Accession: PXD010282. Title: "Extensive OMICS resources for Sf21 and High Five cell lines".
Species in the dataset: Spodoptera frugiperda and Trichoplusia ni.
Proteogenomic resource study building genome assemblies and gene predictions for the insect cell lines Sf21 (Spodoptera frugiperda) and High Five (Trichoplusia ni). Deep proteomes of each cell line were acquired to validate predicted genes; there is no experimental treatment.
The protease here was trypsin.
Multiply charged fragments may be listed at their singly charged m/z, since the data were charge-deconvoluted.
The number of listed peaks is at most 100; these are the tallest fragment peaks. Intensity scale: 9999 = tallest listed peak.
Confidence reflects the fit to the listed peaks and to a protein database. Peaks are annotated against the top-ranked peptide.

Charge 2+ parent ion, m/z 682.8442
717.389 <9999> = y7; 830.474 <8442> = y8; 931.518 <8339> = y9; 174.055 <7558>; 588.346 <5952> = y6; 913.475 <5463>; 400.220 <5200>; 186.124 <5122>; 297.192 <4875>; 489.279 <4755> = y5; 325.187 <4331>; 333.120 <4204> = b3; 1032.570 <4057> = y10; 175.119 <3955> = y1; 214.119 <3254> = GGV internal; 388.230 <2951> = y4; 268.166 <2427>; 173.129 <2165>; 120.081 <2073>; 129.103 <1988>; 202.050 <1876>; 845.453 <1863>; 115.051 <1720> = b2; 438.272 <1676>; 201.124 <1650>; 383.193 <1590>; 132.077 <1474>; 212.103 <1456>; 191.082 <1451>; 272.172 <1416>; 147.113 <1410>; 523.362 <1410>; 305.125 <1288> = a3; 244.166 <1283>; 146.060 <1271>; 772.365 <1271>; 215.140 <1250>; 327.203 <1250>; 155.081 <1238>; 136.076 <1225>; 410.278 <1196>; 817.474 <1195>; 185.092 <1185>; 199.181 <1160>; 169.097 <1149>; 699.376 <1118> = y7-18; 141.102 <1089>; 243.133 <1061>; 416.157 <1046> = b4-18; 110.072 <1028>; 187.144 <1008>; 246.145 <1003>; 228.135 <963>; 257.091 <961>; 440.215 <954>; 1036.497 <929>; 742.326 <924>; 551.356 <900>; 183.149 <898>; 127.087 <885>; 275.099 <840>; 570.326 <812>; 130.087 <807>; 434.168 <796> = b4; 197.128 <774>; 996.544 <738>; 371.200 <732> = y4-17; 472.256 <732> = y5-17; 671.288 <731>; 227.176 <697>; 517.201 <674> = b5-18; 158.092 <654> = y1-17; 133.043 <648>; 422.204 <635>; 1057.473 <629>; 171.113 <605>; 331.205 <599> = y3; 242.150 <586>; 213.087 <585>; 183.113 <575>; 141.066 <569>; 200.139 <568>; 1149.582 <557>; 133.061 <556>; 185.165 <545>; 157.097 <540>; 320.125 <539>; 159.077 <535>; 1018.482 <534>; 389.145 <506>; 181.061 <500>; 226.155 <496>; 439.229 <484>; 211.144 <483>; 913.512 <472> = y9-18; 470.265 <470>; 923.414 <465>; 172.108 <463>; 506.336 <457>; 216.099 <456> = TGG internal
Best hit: GGW[+31.9898]TTLEVTGGVR [0.90]
Precursor error: +0.5 ppm; Bonds covered: 10 of 12; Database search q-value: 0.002; Precursor neutral mass: 1363.674 Da